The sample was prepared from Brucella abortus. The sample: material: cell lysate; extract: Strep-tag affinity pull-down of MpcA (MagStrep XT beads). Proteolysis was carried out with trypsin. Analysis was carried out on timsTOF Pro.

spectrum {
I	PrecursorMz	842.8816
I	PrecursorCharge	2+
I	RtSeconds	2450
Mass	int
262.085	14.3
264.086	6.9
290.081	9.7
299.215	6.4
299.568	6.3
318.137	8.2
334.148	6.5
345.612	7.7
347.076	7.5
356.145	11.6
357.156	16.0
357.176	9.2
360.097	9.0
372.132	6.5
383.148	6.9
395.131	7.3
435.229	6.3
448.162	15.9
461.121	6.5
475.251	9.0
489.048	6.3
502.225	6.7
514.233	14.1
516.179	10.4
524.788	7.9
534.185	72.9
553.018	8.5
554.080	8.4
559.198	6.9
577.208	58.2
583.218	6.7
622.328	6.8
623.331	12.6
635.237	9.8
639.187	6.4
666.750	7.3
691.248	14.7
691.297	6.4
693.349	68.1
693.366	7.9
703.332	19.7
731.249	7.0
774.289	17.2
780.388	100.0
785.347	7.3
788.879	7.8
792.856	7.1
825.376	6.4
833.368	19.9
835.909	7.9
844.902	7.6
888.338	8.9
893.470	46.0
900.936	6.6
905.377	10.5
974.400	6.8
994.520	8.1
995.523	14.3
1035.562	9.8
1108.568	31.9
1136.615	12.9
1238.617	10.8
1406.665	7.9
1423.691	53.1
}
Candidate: TC[+57.0215]WENTLSAFDAAAK [0.99]
Mods: carbamidomethylation on C2; Precursor error: -4.5 ppm; Intensity explained: 52%; Bond coverage: 9 of 14; Protein match: Glycerophosphoryl diester phosphodiesterase family protein (BruAb1_1172, Q57CX3); Protein's organism: Brucella abortus
Annotation: {"y_5+": 475.251, "y_6+": 622.328, "y_7+": 693.349, "y_8+": 780.388, "y_9+": 893.470, "y_10+": 994.520, "y_11+": 1108.568, "y_13+": 1423.691, "b_2+": 262.085, "b_3+": 448.162, "b_4+": 577.208, "b_5+": 691.248, "b_7+": 905.377, "y_13-NH3+": 1406.665, "y_13-H2O++": 703.332, "b_4-H2O+": 559.198, "b_6-H2O+": 774.289, "b_7-NH3+": 888.338, "b_8-H2O+": 974.400}